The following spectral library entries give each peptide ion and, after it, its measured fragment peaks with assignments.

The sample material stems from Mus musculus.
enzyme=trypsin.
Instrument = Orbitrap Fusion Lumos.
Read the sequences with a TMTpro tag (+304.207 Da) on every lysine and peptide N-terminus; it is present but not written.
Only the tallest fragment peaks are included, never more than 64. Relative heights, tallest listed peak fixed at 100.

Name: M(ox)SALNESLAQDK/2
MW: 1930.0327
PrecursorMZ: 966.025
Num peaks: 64
149.926 8
173.308 10
175.119 9
200.637 10
230.170 47
232.176 11
233.180 21
241.707 9
258.368 9
277.221 10
283.031 10
303.830 10
305.215 48 intact tag
315.618 10
345.818 10
388.252 27
388.289 24
451.321 100 y1
452.249 16 b1
475.284 18 b2-CH4SO
539.279 13 b2
546.323 42 b3-CH4SO
566.349 37 y2
580.307 18
582.332 11 a3
589.326 22
610.318 17 b3
631.408 10
640.368 11
641.267 55
644.312 21
659.406 29 b4-CH4SO
694.407 38 y3
723.405 21 b4
754.448 27
765.442 43 y4
773.447 25 b5-CH4SO
775.427 11
778.372 12
784.468 47
846.466 14
878.524 18 y5
902.491 34 b6-CH4SO
912.018 14
925.523 16
989.525 25 b7-CH4SO
1084.591 14
1094.602 27 y7
1102.610 23 b8-CH4SO
1148.618 12
1173.642 30 b9-CH4SO
1208.649 27 y8
1237.648 12 b9
1255.697 27
1289.606 13
1301.710 21 b10-CH4SO
1307.624 11
1377.657 18
1416.725 25 b11-CH4SO
1694.898 16
1705.921 15
1706.899 41
1709.906 29
1867.042 88
Estimated confidence: near certain, 99%

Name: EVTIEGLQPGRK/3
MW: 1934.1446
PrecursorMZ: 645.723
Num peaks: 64
175.118 3
230.170 15
232.176 3
233.180 8
305.214 14 intact tag
388.288 8
406.262 4 a1
434.257 29 b1
451.319 11 y1
505.330 3 a2
533.325 15 b2
548.372 4
602.324 5
606.377 5 a3
616.362 5 b3-H2O
627.358 2
631.381 4
634.373 22 b3
647.416 4 y3-NH3
719.466 4 a4
729.445 3 b4-H2O
744.469 35 y4-NH3
747.456 12 b4
751.453 13 y11^2
761.494 29 y4
848.506 2 a5
872.524 4 y5-NH3
876.499 18 b5
887.511 44
898.522 3
899.521 6
933.521 25 b6
1002.636 4 y6
1018.609 3 a7
1042.629 3 y7-NH3
1046.605 11 b7
1059.658 44 y7
1063.631 3
1146.668 3 a8
1174.665 9 b8
1188.701 21 y8
1301.784 11 y9
1341.755 4
1342.735 5
1348.739 5
1402.833 24 y10
1457.878 4
1484.839 4 b11
1501.901 6 y11
1502.858 25
1541.851 2
1550.870 5
1595.864 3
1606.888 4
1612.882 16
1620.900 19
1624.916 34
1630.945 4
1641.880 4
1648.897 4
1702.976 4
1756.993 6
1775.014 100
1917.136 3
Estimated confidence: near certain, 99%